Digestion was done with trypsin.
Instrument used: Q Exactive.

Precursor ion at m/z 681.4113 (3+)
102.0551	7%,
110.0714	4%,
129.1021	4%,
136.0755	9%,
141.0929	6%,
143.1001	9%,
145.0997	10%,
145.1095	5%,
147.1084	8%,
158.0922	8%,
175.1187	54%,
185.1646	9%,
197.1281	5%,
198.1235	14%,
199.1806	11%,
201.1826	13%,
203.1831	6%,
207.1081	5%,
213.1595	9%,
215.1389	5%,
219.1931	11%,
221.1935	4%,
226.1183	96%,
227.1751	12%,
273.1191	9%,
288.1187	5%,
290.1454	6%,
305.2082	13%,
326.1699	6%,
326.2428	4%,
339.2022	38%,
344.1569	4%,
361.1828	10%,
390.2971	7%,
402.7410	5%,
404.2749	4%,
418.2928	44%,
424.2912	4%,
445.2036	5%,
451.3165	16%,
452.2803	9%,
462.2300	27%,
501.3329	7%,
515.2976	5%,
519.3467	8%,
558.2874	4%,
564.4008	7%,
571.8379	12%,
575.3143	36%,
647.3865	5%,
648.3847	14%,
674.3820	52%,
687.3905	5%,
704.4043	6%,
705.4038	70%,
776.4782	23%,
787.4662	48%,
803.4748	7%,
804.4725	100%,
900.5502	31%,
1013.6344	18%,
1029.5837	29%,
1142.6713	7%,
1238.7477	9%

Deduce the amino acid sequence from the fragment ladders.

Given a precursor m/z of 681.4113 and a charge of 3+, the neutral mass equals 2041.212 Da.

y ions, from the C-terminus, starting at water plus a proton (19.018):
y1 175.1187: +156.1009 = R
y2 290.1454: +115.0267 = D
y3 361.1828: +71.0374 = A
y4 462.2300: +101.0472 = T
y5 575.3143: +113.0843 = L/I
y6 674.3820: +99.0677 = V
y7 787.4662: +113.0842 = L/I
y8 900.5502: +113.0840 = L/I
y9 1013.6344: +113.0842 = L/I
y11 1238.7477: +225.1133 = maybe P + Q; order not shown
The last y ion falls 803.47 short of MH+, which corresponds to an unresolved gap

Here is the b series, read from the N-terminus and starting from a proton (1.007):
b1 418.2928: +417.2855 = L/I with the terminal +304.21
b2 519.3467: +101.0539 = T
b3 648.3847: +129.0380 = E
b4 705.4038: +57.0191 = G
b5 804.4725: +99.0687 = V
b7 1029.5837: +225.1112 = maybe P + Q; order not shown
b8 1142.6713: +113.0876 = L/I

Combined: [+304.2054]-LTEGV[225.1112]LLLVLTADR. These steps give only the mass of each gap. L stands for leucine or isoleucine, which have the same mass.

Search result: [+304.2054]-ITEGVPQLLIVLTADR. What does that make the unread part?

The gap of 225.1112 is PQ, calculated 225.111.
Peptide mass: 2041.209 Da (calculated).

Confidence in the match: confident
Fragment ions: {"E immonium": 102.0551, "y1-NH3": 158.0922, "y1": 175.1187, "int. IV-CO": 185.1646, "int. VP": 197.1281, "int. PQ-CO": 198.1235, "int. LL-CO": 199.1806, "int. IV": 213.1595, "int. LT": 215.1389, "int. PQ": 226.1183, "int. LL": 227.1751, "y2-NH3": 273.1191, "int. TEG": 288.1187, "y2": 290.1454, "int. LIV": 326.2428, "int. PQL": 339.2022, "y3-NH3": 344.1569, "y3": 361.1828, "a1": 390.2971, "b1": 418.2928, "y4-NH3": 445.2036, "y4": 462.2300, "b2-H2O": 501.3329, "b2": 519.3467, "y5-NH3": 558.2874, "y5": 575.3143, "b3": 648.3847, "y6": 674.3820, "b4-H2O": 687.3905, "b4": 705.4038, "a5": 776.4782, "y7": 787.4662, "b5": 804.4725, "y8": 900.5502, "y9": 1013.6344, "b7": 1029.5837, "b8": 1142.6713, "y11": 1238.7477}